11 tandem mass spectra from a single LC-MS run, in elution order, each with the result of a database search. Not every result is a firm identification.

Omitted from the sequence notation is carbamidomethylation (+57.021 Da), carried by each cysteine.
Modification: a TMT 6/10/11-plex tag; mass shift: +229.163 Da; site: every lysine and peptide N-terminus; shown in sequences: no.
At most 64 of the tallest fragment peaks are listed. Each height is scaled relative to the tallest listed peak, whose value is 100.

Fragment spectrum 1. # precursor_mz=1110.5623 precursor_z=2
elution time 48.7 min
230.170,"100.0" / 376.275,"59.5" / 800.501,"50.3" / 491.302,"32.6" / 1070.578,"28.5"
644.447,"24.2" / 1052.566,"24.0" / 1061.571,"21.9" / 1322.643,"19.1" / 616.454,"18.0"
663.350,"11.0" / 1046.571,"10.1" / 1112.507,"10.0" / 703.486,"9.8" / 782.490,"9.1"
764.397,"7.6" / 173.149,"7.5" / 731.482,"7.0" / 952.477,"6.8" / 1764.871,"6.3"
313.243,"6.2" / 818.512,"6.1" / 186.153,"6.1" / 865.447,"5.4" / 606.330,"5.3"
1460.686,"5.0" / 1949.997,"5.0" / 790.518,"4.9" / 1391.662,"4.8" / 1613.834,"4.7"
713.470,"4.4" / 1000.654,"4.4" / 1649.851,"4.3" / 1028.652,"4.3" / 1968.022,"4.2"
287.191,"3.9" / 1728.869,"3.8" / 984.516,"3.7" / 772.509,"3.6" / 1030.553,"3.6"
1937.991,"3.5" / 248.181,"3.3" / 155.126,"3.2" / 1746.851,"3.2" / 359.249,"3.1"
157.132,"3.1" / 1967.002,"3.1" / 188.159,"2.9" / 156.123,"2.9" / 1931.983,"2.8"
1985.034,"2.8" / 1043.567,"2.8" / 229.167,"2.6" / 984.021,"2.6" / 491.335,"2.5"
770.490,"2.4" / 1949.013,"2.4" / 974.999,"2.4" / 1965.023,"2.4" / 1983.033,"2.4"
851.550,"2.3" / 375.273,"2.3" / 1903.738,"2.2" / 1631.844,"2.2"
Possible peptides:
1) GKSS[Phospho]PICSTTGDDK [99%]
PTMs: phosphorylation on S4
Monoisotopic mass: 2219.1113 Da
Mass error: -0.6 ppm
Intensity explained: 65%
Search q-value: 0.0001
Organism: Homo sapiens
Peak annotations: y1 (376.275) | y2 (491.302) | y3 (606.330) | y4 (663.350) | y5 (764.397) | y6 (865.447) | y7 (952.477) | y8 (1112.507) | y10 (1322.643) | b1 (287.191) | b2 (644.447) | b3 (731.482) | y1-NH3 (359.249) | y11-H3PO4 (1391.662) | b3-H2O (713.470) | b4-H3PO4 (800.501) | b12-H3PO4 (1631.844) | a2 (616.454) | a3 (703.486) | p-H3PO4 2+ (1061.571) | cleaved tag (230.170)

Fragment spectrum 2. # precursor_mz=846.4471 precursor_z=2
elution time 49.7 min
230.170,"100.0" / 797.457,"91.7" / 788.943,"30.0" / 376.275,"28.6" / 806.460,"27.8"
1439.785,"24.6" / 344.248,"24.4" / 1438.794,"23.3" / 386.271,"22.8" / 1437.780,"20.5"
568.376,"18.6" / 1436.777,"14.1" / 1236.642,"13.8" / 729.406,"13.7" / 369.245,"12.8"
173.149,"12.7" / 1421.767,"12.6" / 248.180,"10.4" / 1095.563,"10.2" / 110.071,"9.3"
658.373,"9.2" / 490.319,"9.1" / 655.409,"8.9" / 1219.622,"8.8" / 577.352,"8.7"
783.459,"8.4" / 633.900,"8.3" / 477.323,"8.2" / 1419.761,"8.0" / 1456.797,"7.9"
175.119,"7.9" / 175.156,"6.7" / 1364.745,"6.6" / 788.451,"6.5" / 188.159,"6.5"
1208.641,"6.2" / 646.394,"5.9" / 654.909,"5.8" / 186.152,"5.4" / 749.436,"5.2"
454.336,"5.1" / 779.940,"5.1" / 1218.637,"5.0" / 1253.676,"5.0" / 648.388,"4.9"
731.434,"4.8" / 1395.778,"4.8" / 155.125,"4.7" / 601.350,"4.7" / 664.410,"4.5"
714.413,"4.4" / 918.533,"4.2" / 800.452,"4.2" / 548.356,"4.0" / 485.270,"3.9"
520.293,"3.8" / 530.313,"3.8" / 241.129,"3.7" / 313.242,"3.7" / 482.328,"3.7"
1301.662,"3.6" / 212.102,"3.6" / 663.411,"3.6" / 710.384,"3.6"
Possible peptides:
1) RLS[Phospho]YNTASNK [95%]
PTMs: phosphorylation on S3
Monoisotopic mass: 1690.8809 Da
Mass error: -0.8 ppm
Intensity explained: 41%
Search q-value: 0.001
Organism: Homo sapiens
Peak annotations: y1 (376.275) | y2 (490.319) | y3 (577.352) | y4 (648.388) | y5 (749.436) | b1 (386.271) | y8-H3PO4 (1095.563) | y9-H3PO4 (1208.641) | b2-NH3 (482.328) | b3-H3PO4 (568.376) | b4-H3PO4 (731.434) | b9-H3PO4 (1218.637) | p-H3PO4 2+ (797.457) | cleaved tag (230.170)

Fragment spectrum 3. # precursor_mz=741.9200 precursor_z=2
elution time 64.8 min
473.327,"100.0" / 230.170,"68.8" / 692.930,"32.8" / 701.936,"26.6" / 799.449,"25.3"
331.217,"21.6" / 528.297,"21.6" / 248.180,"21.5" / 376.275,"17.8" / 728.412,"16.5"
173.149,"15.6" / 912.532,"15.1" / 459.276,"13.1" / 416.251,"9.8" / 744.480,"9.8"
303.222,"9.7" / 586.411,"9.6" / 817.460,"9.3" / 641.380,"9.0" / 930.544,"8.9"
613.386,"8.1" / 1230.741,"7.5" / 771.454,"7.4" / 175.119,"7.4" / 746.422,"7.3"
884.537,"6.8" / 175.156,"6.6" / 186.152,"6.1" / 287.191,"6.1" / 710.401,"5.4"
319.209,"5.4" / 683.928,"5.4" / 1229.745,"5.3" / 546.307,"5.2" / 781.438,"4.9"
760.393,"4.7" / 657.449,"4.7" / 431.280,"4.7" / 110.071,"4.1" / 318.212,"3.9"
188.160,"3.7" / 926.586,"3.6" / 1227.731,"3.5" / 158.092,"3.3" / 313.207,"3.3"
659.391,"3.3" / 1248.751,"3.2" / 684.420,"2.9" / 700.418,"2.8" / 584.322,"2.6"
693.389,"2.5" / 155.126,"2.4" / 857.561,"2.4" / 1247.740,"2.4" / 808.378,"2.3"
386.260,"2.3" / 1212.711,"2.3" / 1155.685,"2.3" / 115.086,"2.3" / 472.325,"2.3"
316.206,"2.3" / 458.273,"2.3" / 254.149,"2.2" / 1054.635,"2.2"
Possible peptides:
1) TQS[Phospho]LSALPK [85%]
2) TQSLS[Phospho]ALPK [10%]
The peaks do not settle the modification site.
PTMs: phosphorylation on S3
Monoisotopic mass: 1481.8260 Da
Mass error: -0.4 ppm
Intensity explained: 61%
Organism: Homo sapiens
Peak annotations for the first candidate: y1 (376.275) | y2 (473.327) | y3 (586.411) | y4 (657.449) | y5 (744.480) | y6 (857.561) | b1 (331.217) | b2 (459.276) | y7-H3PO4 (926.586) | y8-H3PO4 (1054.635) | b3-H3PO4 (528.297) | b4-H3PO4 (641.380) | b5-H3PO4 (728.412) | b5-H2O (808.378) | b6-H3PO4 (799.449) | b7-H3PO4 (912.532) | a1 (303.222) | a2 (431.280) | p-H3PO4 2+ (692.930) | cleaved tag (230.170)

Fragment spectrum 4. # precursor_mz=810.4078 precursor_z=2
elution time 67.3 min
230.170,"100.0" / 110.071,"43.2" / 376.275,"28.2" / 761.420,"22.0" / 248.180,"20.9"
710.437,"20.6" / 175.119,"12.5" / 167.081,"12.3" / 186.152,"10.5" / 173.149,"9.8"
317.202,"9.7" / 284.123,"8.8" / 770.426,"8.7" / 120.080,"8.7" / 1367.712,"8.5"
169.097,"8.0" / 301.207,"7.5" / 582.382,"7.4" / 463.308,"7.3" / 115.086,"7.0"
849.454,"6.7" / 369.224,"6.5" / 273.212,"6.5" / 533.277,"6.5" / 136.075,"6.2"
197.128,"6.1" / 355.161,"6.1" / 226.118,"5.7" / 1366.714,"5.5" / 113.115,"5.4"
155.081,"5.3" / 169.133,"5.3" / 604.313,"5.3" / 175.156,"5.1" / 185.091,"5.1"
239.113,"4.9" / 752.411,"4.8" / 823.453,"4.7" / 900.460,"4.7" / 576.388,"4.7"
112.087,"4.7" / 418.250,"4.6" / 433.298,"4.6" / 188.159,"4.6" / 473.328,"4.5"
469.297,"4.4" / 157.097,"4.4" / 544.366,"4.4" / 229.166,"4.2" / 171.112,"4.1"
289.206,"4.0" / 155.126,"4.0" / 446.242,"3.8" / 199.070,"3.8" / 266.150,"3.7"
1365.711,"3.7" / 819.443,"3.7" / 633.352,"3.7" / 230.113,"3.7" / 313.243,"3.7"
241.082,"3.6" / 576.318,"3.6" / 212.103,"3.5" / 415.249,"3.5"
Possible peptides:
1) SESALS[Phospho]CLSK [95%]
PTMs: phosphorylation on S6
Monoisotopic mass: 1618.8043 Da
Mass error: -2.0 ppm
Intensity explained: 35%
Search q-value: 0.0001
Organism: Homo sapiens
Peak annotations: y1 (376.275) | y2 (463.308) | y3 (576.388) | b1 (317.202) | b2 (446.242) | b3 (533.277) | b4 (604.313) | a1 (289.206) | a2 (418.250) | a4 (576.318) | p-H3PO4 2+ (761.420) | cleaved tag (230.170)

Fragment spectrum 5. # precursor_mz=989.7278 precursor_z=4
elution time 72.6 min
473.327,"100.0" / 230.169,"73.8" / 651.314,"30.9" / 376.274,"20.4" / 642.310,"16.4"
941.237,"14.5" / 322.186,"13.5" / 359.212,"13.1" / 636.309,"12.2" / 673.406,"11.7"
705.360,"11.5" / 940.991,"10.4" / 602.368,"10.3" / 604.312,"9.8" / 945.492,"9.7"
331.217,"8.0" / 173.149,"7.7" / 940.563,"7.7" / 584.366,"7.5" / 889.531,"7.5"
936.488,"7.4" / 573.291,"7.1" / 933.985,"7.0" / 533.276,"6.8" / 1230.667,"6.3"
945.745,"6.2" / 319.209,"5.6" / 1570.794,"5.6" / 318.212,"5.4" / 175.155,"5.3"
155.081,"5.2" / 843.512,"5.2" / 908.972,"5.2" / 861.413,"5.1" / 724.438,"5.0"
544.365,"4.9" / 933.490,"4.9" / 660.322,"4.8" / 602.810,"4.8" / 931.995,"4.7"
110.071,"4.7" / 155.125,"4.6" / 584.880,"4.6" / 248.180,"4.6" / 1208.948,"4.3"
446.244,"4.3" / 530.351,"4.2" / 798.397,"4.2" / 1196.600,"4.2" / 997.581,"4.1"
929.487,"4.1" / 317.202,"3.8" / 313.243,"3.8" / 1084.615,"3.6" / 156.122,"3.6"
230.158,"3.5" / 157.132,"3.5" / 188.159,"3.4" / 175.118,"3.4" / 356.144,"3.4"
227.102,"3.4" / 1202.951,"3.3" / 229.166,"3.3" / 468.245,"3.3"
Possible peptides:
1) ESSATS[Phospho]SQRSSPYGT[Phospho]LKPEEMSGPGLAEPK [15%]
2) ESSATSS[Phospho]QRSSPYGT[Phospho]LKPEEMSGPGLAEPK [15%]
3) ESSATS[Phospho]SQRSSPY[Phospho]GTLKPEEMSGPGLAEPK [10%]
4) ESSATSS[Phospho]QRSSPY[Phospho]GTLKPEEMSGPGLAEPK [10%]
The peaks do not settle the modification site.
Peak annotations for the first candidate: y1 (376.274) | y2 (473.327) | y3 (602.368) | y4 (673.406) | y6 (843.512) | y7 (940.563) | y8 (997.581) | y9 (1084.615) | y13 (1570.794) | b1 (359.212) | b2 (446.244) | b3 (533.276) | b4 (604.312) | b5 (705.360) | b7-H3PO4 (861.413) | b9-H3PO4 2+ (573.291) | b11-H3PO4 2+ (660.322) | a1 (331.217) | internal GP (155.081) | internal PE (227.102) | internal PEE (356.144) | internal PGLAE (468.245) | cleaved tag (230.169)

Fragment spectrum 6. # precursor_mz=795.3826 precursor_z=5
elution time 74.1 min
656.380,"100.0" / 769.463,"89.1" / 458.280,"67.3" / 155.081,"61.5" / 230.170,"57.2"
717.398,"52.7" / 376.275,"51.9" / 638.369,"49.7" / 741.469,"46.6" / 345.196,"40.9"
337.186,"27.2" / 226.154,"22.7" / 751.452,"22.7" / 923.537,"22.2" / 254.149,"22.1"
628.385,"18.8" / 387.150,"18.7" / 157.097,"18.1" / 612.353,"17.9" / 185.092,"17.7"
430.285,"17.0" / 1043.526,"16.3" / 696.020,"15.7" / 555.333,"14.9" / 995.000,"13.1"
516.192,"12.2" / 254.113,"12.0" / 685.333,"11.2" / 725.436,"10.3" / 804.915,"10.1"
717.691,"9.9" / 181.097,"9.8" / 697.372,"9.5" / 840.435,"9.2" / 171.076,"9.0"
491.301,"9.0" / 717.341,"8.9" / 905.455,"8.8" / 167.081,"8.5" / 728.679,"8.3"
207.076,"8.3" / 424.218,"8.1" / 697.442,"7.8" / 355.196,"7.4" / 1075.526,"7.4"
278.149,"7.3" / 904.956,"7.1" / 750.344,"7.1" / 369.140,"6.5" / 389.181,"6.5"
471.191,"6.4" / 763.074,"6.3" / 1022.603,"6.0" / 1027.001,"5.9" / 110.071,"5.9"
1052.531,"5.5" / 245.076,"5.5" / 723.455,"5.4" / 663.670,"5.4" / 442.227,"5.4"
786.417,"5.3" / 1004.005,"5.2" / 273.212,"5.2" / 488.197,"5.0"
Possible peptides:
1) DLPTIPGVTSPSSDEPPM[Oxidation]EASQSHLRNS[Phospho]PEDK [90%]
2) DLPTIPGVTSPSSDEPPM[Oxidation]EASQS[Phospho]HLRNSPEDK [10%]
The peaks do not settle the modification site.
PTMs: oxidation on M18 and phosphorylation on S28
Monoisotopic mass: 3971.8866 Da
Mass error: -2.5 ppm
Intensity explained: 77%
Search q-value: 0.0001
Organism: Homo sapiens
Peak annotations for the first candidate: y1 (376.275) | y2 (491.301) | y4 (717.398) | b1 (345.196) | b2 (458.280) | b3 (555.333) | b4 (656.380) | b5 (769.463) | b7 (923.537) | b8 (1022.603) | y5-H3PO4 (786.417) | y10-H3PO4 2+ (697.372) | y12-H3PO4 2+ (804.915) | y13-H3PO4 2+ (840.435) | y14-H3PO4 2+ (904.956) | y16-H3PO4 2+ (1027.001) | y17-H3PO4 2+ (1075.526) | b4-H2O (638.369) | b5-H2O (751.452) | a2 (430.285) | a4 (628.385) | a5 (741.469) | internal PG (155.081) | internal GV (157.097) | internal SP-H2O (167.081) | internal SP (185.092) | internal DE (245.076) | internal PGV (254.149) | internal PGVT (355.196) | internal PSSD (387.150) | internal PGVTS (442.227) | internal EPPM[Oxidation] (471.191) | internal PSSDE (516.192) | imm(H) (110.071) | cleaved tag (230.170) | y14-H3PO4 2+ isotope (905.455)

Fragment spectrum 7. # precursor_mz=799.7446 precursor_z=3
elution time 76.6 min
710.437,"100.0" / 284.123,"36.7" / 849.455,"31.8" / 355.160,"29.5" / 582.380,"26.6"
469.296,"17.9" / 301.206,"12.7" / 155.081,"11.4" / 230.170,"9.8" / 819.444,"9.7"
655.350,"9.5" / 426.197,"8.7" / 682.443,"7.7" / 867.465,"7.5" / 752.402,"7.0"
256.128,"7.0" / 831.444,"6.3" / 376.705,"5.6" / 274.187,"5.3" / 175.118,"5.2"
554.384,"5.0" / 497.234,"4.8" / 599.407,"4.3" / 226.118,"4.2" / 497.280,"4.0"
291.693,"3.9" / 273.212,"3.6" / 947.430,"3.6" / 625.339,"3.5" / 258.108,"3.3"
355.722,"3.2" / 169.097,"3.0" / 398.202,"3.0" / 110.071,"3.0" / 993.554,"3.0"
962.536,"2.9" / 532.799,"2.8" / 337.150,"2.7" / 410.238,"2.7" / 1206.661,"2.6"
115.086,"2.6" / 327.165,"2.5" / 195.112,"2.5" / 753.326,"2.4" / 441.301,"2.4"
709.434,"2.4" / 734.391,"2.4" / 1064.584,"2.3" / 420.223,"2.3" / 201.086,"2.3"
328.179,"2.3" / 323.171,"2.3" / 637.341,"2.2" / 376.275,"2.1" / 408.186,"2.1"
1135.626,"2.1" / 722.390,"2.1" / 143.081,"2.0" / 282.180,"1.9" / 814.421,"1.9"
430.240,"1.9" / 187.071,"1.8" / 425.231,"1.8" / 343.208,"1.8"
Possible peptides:
1) APALQPGEAAAMIPPPQSS[Phospho]VR [85%]
2) APALQPGEAAAMIPPPQS[Phospho]SVR [15%]
The peaks do not settle the modification site.
PTMs: phosphorylation on S19
Monoisotopic mass: 2396.2126 Da
Mass error: -0.3 ppm
Intensity explained: 84%
Organism: Homo sapiens
Peak annotations for the first candidate: y1 (175.118) | y2 (274.187) | y6 (753.326) | y8 (947.430) | b1 (301.206) | b3 (469.296) | b4 (582.380) | b5 (710.437) | b8 (993.554) | b9 (1064.584) | b10 (1135.626) | b11 (1206.661) | y3-H3PO4 (343.208) | y4-H3PO4 (430.240) | y6-H3PO4 (655.350) | y6-H3PO4 2+ (328.179) | y7-H3PO4 (752.402) | y7-H3PO4 2+ (376.705) | y8-H3PO4 (849.455) | y8-H3PO4 2+ (425.231) | y9-H3PO4 (962.536) | a1 (273.212) | a3 (441.301) | a4 (554.384) | a5 (682.443) | internal AA-CO (115.086) | internal AA (143.081) | internal PG (155.081) | internal PA (169.097) | internal GE (187.071) | internal PP (195.112) | internal EA (201.086) | internal QP (226.118) | internal GEA (258.108) | internal PAL (282.180) | internal PGE (284.123) | internal PPQ (323.171) | internal PGEA (355.160) | internal PALQ (410.238) | internal PPPQ (420.223) | internal PGEAA (426.197) | internal PGEAAA (497.234) | cleaved tag (230.170)

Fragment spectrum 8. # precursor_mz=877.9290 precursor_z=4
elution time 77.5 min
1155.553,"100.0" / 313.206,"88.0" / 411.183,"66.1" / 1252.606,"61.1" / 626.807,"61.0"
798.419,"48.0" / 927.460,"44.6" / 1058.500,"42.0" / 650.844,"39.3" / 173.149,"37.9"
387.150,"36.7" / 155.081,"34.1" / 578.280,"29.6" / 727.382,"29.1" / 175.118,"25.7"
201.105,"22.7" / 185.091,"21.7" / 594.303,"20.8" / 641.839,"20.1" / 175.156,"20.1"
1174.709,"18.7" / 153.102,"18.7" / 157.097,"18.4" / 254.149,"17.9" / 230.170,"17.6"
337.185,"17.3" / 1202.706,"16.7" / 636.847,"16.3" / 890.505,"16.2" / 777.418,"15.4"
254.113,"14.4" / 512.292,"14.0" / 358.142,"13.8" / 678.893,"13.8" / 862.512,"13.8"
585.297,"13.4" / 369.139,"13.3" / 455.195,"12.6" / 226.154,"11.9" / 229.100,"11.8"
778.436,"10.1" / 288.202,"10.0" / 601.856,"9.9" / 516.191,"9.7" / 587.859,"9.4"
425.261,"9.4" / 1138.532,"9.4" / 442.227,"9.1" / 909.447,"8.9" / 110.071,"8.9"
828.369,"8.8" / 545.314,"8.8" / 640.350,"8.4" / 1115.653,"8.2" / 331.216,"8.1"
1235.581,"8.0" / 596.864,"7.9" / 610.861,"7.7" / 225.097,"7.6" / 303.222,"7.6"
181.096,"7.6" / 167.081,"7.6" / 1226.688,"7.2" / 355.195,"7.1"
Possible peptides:
1) T[Phospho]PPRDLPTIPGVTSPSSDEPPMEASQSHLR [98%]
PTMs: phosphorylation on T1
Monoisotopic mass: 3507.6908 Da
Mass error: -1.1 ppm
Intensity explained: 74%
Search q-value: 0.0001
Organism: Homo sapiens
Peak annotations: y1 (175.118) | y2 (288.202) | y3 (425.261) | y4 (512.292) | y5 (640.350) | y6 (727.382) | y7 (798.419) | y8 (927.460) | y9 (1058.500) | y10 (1155.553) | y10 2+ (578.280) | y11 (1252.606) | y11 2+ (626.807) | b1 (411.183) | b8 2+ (594.303) | b9 2+ (650.844) | b12 2+ (777.418) | y8-H2O (909.447) | y10-NH3 (1138.532) | y11-NH3 (1235.581) | b5-H3PO4 (778.436) | b8-H3PO4 2+ (545.314) | b8-H2O 2+ (585.297) | b9-H3PO4 (1202.706) | b9-H3PO4 2+ (601.856) | b9-H2O 2+ (641.839) | b11-H3PO4 2+ (678.893) | internal PG (155.081) | internal GV (157.097) | internal SP-H2O (167.081) | internal SP (185.091) | internal PM-CO (201.105) | internal SH (225.097) | internal PM (229.100) | internal PGV (254.149) | internal PGVT (355.195) | internal PME (358.142) | internal PSSD (387.150) | internal PGVTS (442.227) | internal EPPM (455.195) | internal PSSDE (516.191) | imm(H) (110.071) | cleaved tag (230.170)

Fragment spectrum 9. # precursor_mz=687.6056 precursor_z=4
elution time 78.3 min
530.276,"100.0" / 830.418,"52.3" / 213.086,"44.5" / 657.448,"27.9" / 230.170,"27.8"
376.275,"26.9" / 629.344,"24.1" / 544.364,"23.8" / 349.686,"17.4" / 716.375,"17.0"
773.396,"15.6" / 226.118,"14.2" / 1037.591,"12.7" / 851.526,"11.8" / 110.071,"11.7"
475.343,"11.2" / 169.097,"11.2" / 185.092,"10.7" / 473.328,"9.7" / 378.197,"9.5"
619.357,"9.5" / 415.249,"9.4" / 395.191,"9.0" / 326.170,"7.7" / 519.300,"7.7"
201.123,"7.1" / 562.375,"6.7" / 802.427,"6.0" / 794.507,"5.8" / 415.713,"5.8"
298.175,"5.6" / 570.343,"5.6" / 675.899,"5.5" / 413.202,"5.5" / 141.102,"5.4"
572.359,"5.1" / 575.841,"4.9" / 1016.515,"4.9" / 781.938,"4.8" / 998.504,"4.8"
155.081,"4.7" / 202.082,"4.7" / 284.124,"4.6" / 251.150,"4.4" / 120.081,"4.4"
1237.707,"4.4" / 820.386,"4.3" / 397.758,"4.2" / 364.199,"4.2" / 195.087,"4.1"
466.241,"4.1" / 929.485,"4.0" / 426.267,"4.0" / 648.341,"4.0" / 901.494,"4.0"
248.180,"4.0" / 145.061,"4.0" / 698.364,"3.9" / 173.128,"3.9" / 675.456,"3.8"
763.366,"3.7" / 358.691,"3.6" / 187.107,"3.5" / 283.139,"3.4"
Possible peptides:
1) GGADVSGGVSAPDISLGEGHLS[Phospho]VK [99%]
PTMs: phosphorylation on S22
Monoisotopic mass: 2746.3944 Da
Mass error: -0.4 ppm
Intensity explained: 81%
Organism: Homo sapiens
Peak annotations: y1 (376.275) | y2 (475.343) | b3 (415.249) | b4 (530.276) | b5 (629.344) | b6 (716.375) | b7 (773.396) | b8 (830.418) | b9 (929.485) | b10 (1016.515) | y3-H3PO4 (544.364) | y4-H3PO4 (657.448) | y5-H3PO4 (794.507) | y5-H3PO4 2+ (397.758) | y6-H3PO4 (851.526) | y6-H3PO4 2+ (426.267) | y8-H3PO4 (1037.591) | y8-H3PO4 2+ (519.300) | y9-H3PO4 2+ (575.841) | y10-H3PO4 (1237.707) | y10-H3PO4 2+ (619.357) | y11-H3PO4 2+ (675.899) | y13-H3PO4 2+ (781.938) | b6-H2O (698.364) | b10-H2O (998.504) | a8 (802.427) | a9 (901.494) | internal AP-CO (141.102) | internal SG (145.061) | internal AP (169.097) | internal IS-CO (173.128) | internal PD-CO (185.092) | internal VS (187.107) | internal GH (195.087) | internal IS (201.123) | internal SGG (202.082) | internal PD (213.086) | internal HL (251.150) | internal APD (284.124) | internal PDI (326.170) | internal PDIS (413.202) | imm(H) (110.071) | cleaved tag (230.170)

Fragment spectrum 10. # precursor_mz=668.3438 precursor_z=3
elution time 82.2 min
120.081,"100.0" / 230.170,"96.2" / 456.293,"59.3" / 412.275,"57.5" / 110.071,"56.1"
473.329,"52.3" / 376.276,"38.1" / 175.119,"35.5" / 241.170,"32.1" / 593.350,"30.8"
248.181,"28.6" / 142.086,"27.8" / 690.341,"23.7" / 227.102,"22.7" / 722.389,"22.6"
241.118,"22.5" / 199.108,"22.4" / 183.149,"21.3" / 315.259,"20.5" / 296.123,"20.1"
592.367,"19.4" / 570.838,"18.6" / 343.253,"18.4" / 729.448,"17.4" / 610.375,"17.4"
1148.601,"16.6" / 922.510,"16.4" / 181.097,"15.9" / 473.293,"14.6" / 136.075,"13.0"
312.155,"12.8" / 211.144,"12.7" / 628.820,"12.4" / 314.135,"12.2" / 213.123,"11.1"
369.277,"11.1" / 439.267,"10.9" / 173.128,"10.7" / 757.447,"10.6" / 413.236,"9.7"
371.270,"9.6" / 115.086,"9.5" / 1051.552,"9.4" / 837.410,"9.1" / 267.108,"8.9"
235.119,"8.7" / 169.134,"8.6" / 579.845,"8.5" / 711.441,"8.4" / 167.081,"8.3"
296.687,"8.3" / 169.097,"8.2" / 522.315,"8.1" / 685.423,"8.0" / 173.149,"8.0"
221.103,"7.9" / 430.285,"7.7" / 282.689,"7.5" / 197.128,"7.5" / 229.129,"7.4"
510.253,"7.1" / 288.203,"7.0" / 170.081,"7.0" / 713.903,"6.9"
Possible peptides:
1) LS[Phospho]PTFPESIEHPLAR [99%]
PTMs: phosphorylation on S2
Monoisotopic mass: 2002.0128 Da
Mass error: -1.6 ppm
Intensity explained: 61%
Organism: Homo sapiens
Peak annotations: y1 (175.119) | y4 (456.293) | y5 (593.350) | y6 (722.389) | y8 (922.510) | y9 (1051.552) | y10 (1148.601) | b1 (343.253) | b2 (510.253) | y2-NH3 (229.129) | y4-NH3 (439.267) | b2-H3PO4 (412.275) | b4-H3PO4 (610.375) | b4-H2O (690.341) | b5-H3PO4 (757.447) | b5-H2O (837.410) | a1 (315.259) | internal PT-H2O (181.097) | internal PL-CO (183.149) | internal PT (199.108) | internal PL (211.144) | internal PE (227.102) | internal HP (235.119) | internal EH (267.108) | internal PES-H2O (296.123) | internal PES (314.135) | imm(H) (110.071) | imm(F) (120.081) | cleaved tag (230.170)

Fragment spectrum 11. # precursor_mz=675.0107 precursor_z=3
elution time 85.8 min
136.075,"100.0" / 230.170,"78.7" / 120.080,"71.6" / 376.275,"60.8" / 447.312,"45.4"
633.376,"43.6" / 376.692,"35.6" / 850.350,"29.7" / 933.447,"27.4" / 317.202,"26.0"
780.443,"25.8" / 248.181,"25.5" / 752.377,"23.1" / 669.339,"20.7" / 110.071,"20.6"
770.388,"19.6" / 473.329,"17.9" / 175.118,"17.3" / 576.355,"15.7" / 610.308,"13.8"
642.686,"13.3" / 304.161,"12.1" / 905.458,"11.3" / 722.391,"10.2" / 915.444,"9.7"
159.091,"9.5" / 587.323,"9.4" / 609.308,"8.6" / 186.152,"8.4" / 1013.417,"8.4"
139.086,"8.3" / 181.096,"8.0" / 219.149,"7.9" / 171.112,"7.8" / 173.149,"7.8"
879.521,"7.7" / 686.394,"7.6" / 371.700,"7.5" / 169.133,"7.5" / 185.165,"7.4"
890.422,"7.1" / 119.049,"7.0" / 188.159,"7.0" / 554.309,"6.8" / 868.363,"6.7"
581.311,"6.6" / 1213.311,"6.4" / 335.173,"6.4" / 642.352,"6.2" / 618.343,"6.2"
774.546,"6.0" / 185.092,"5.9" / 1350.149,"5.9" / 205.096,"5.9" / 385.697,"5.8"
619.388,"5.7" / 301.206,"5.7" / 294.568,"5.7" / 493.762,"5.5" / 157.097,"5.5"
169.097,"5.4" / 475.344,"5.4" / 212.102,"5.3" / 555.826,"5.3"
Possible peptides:
1) SPAS[Phospho]DTYIVFGEAK [98%]
PTMs: phosphorylation on S4
Monoisotopic mass: 2022.0117 Da
Mass error: -0.7 ppm
Intensity explained: 59%
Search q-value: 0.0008
Organism: Homo sapiens
Peak annotations: y1 (376.275) | y2 (447.312) | y3 (576.355) | y4 (633.376) | y5 (780.443) | b1 (317.202) | b6 (868.363) | b4-H3PO4 (554.309) | b6-H3PO4 (770.388) | b6-H2O (850.350) | b7-H3PO4 (933.447) | b7-H2O (1013.417) | p-H3PO4 3+ (642.352) | p-NH3 3+ (669.339) | internal PA (169.097) | internal FG (205.096) | imm(F) (120.080) | imm(Y) (136.075) | cleaved tag (230.170) | p-H3PO4 3+ isotope (642.686)

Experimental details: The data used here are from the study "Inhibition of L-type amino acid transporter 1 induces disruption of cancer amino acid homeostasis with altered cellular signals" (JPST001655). The biological source of the sample is Homo sapiens. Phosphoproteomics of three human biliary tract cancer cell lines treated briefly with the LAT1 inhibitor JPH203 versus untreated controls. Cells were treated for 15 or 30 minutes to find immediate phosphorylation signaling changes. Recorded for this sample: material: biliary tract cancer cells; strain: KKU-100; time: 15 min; extract: Fe(III)-IMAC phosphopeptide enrichment. Protein cleavage by trypsin. The instrument in this experiment was Q Exactive.